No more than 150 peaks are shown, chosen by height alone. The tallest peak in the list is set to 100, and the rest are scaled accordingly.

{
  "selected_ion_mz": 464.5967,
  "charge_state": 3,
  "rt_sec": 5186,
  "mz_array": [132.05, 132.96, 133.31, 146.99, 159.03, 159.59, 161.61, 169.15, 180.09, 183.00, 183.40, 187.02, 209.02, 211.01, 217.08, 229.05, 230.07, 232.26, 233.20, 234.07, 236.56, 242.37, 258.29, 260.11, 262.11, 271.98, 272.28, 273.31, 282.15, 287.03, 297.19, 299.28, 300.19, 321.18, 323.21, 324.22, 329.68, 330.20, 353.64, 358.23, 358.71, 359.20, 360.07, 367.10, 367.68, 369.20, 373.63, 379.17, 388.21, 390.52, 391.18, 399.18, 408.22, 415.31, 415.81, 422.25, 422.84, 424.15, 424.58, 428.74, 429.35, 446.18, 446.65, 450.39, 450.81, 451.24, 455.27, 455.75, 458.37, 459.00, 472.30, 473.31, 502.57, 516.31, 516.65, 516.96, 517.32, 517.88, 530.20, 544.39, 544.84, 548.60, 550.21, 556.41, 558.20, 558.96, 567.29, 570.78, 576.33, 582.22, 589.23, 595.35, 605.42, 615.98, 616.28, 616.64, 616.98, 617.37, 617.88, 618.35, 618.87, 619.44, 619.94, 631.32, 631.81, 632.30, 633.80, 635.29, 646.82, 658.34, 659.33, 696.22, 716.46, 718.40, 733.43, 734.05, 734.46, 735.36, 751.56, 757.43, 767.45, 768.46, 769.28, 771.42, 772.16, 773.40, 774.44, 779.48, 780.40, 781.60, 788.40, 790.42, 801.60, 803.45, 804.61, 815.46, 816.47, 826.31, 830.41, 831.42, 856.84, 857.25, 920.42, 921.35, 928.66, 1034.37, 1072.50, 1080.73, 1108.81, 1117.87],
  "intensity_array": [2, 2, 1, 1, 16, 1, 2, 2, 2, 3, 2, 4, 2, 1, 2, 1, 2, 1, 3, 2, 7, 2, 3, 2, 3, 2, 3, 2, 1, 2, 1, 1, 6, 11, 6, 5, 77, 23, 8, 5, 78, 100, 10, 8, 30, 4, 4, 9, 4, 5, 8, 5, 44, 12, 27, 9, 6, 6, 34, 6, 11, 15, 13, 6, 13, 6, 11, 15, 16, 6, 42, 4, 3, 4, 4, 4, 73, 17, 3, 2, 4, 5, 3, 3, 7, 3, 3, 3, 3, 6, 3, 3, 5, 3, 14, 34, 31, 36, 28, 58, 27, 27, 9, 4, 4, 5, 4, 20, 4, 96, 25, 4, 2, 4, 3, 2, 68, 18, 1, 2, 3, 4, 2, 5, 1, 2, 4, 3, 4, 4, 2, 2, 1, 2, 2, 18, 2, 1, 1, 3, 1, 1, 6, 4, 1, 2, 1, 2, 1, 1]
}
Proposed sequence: [TMTpro]-GWSVWLPSR (high)
Elemental formula: C60[13C]7H99N15[15N]2O15; Theoretical neutral mass: 1390.7682 Da; Intensity explained: 47%; Backbone bonds with an ion: 6 of 8; Species: Streptomyces formicae; Order not fixed by the main ion series: G1-W2, S8-R9
Assigned peaks:
159.03	imm(W)
262.11	y2
329.68	y5^2+
358.71	b4-H2O^2+
359.20	y3
360.07	y3 M+1
367.68	b4^2+
379.17	y6^2+
422.84	y7^2+
455.27	y4-NH3
472.30	y4
473.31	y4 M+1
517.32	b6^2+
617.37	b3-H2O
635.29	b3
658.34	y5
659.33	y5 M+1
734.46	b4
735.36	b4 M+1
757.43	y6
920.42	b5
921.35	b5 M+1

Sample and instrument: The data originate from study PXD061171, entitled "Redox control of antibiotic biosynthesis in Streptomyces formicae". The sample was sourced from Streptomyces formicae. Experimental condition: material: whole-cell biomass; medium: SFM agar; time: 5 days growth. Proteins were digested with trypsin. The mass spectrometer used was Orbitrap Eclipse, with CID as the fragmentation method. MS2 resolution: low (0.5 m/z tolerance).